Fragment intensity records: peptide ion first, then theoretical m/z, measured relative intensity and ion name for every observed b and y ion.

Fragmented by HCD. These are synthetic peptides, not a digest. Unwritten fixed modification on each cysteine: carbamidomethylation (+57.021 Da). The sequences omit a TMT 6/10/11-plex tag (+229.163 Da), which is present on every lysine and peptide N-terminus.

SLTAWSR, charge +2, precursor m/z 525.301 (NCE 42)
175.119 (929) y(1)
262.151 (130) y(2)
317.202 (350) b(1)
430.286 (290) b(2)
448.230 (90) y(3)
519.267 (110) y(4)
531.334 (759) b(3)
602.371 (999) b(4)
620.315 (130) y(5)
733.399 (140) y(6)
788.450 (130) b(5)
875.482 (140) b(6)

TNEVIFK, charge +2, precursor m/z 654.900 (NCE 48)
331.218 (350) b(1)
376.276 (240) y(1)
445.261 (470) b(2)
523.344 (210) y(2)
574.303 (999) b(3)
636.428 (80) y(3)
673.372 (210) b(4)
786.456 (40) b(5)

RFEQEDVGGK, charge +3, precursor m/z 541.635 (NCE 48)
188.642 (20) y(1)^2+
193.639 (210) b(1)^2+
217.152 (20) y(2)^2+
267.173 (30) b(2)^2+
331.695 (370) b(3)^2+
376.276 (270) y(1)
386.271 (120) b(1)
395.724 (150) b(4)^2+
433.297 (250) y(2)
460.245 (230) b(5)^2+
481.261 (10) y(7)^2+
490.319 (999) y(3)
517.759 (749) b(6)^2+
533.340 (30) b(2)
567.293 (20) b(7)^2+
589.387 (220) y(4)
595.804 (10) b(8)^2+
662.382 (190) b(3)
704.414 (70) y(5)
790.441 (40) b(4)
833.457 (20) y(6)
919.484 (50) b(5)
1034.510 (140) b(6)

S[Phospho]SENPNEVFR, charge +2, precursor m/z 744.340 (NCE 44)
175.119 (999) y(1)
322.187 (200) y(2)
397.169 (70) b(1)
421.256 (320) y(3)
550.298 (130) y(4)
613.243 (50) b(3)
664.341 (40) y(5)
727.286 (220) b(4)
761.394 (270) y(6)
875.437 (140) y(7)
1004.480 (30) y(8)
1091.512 (50) y(9)